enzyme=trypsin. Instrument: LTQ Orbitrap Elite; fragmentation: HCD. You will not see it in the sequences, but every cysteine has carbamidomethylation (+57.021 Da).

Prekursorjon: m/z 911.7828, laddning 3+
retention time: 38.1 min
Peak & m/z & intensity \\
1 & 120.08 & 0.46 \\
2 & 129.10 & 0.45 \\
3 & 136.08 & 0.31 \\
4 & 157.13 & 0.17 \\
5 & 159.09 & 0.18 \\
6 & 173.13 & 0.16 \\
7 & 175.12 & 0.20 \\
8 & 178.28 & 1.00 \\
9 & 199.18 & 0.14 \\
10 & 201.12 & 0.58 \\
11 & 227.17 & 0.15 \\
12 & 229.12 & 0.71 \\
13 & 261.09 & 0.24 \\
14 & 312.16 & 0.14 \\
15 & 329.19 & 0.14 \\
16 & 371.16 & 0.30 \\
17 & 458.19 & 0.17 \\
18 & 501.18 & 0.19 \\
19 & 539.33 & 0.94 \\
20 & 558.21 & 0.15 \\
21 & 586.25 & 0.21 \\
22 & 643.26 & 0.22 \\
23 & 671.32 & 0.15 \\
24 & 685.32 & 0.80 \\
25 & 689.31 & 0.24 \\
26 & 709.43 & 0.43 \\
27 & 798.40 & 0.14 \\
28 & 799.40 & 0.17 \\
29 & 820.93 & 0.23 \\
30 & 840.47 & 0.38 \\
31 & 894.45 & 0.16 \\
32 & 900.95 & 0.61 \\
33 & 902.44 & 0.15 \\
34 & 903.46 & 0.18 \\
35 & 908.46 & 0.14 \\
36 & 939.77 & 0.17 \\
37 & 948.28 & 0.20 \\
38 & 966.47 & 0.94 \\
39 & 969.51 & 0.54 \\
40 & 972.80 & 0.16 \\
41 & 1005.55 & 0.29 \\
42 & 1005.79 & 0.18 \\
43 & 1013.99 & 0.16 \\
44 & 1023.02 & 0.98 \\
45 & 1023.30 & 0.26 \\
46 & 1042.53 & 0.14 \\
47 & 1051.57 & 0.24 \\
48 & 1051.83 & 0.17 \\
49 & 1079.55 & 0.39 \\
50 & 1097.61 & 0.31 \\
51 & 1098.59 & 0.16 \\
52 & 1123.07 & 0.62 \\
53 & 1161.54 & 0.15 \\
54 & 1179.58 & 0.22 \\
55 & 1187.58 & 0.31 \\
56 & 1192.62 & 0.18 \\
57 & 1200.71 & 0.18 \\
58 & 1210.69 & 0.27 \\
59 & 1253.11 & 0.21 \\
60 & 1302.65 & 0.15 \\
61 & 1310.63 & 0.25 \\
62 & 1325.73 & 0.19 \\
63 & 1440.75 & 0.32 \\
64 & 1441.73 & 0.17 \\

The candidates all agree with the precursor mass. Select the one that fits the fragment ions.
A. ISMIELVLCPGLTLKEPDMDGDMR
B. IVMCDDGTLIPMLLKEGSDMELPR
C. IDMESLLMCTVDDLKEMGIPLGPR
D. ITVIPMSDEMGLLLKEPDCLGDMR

C = IDMESLLMCTVDDLKEMGIPLGPR. Series b and y, matched ions: 4 for A, 3 for B, 21 for C and 2 for D.

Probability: 0.99
Interpreted peaks: 175.12 [y1]; 329.19 [y3]; 539.33 [y5]; 709.43 [y7]; 840.47 [y8]; 969.51 [y9]; 1097.61 [y10]; 1210.69 [y11]; 1325.73 [y12]; 1440.75 [y13]; 820.93 [y15++]; 900.95 [y16++]; 966.47 [y17++]; 1023.02 [y18++]; 1079.55 [y19++]; 1123.07 [y20++]; 1187.58 [y21++]; 1253.11 [y22++]; 1310.63 [y23++]; 229.12 [b2]; 689.31 [b6]; 1013.99 [y18-H2O++]; 558.21 [b5-H2O]; 671.32 [b6-H2O]; 201.12 [a2]; 199.18 [int. LL-CO]; 227.17 [int. LL]; 261.09 [int. ME]